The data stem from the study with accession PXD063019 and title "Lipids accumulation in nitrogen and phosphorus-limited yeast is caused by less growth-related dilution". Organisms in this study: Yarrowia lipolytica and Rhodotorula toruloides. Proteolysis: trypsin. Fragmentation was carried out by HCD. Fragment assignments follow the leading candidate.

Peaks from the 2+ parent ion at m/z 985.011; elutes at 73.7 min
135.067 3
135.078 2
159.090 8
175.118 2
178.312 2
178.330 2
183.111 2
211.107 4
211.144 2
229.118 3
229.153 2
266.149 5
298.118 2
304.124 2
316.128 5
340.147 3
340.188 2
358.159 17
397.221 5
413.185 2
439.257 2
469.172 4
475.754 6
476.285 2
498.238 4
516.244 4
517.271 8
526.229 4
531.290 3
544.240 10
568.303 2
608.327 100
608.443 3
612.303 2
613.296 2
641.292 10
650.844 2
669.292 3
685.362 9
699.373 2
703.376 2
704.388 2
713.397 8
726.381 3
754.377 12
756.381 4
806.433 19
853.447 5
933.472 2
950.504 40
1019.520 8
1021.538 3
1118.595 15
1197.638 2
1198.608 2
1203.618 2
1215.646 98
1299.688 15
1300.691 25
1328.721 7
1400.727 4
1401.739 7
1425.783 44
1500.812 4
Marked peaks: 175.118 -> y1 +R | 517.271 -> y5 | 685.362 -> y7 +PA | 853.447 -> y9 +PA | 950.504 -> y10 +P | 475.754 -> y10++ | 1021.538 -> y11 +A | 1118.595 -> y12 +P | 1215.646 -> y13 +P | 608.327 -> y13++ | 1328.721 -> y14 +L | 1425.783 -> y15 +P | 713.397 -> y15++ | 806.433 -> y16++ +W | 229.118 -> b2 +EV | 358.159 -> b3 +E | 544.240 -> b4 +W | 641.292 -> b5 +P | 754.377 -> b6 +L | 1019.520 -> b9 +PPA | 933.472 -> y10-NH3 | 1197.638 -> y13-H2O | 1198.608 -> y13-NH3 | 704.388 -> y15-H2O++ | 211.107 -> b2-H2O | 340.147 -> b3-H2O | 526.229 -> b4-H2O | 516.244 -> a4 | 613.296 -> a5 | 726.381 -> a6 | 211.144 -> internal-PL | 266.149 -> internal-PPA | 298.118 -> internal-EW-H2O | 316.128 -> internal-EW | 397.221 -> internal-WPL | 476.285 -> internal-PLPPA | 531.290 -> internal-PPAPPA | 159.090 -> immonium W
Sequence: EVEWPLPPAPPAPAPGSTR
Chance of being right: 99%
Formula: C91H137N23O26
Calculated mass: 1968.0105 Da
Cleavages seen: 12 of 18
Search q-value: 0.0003
Neutral mass: 1968.007 Da
Residues whose order the peaks leave open: E1-V2, P11-A12, P13-A14, P15-T18
Likely also present: SSFM[Oxidation]VTPGSELINATIER (2+), giving 469.172 -> b4 | 669.292 -> b6 | 703.376 -> y6 | 1299.688 -> y12 | 1400.727 -> y13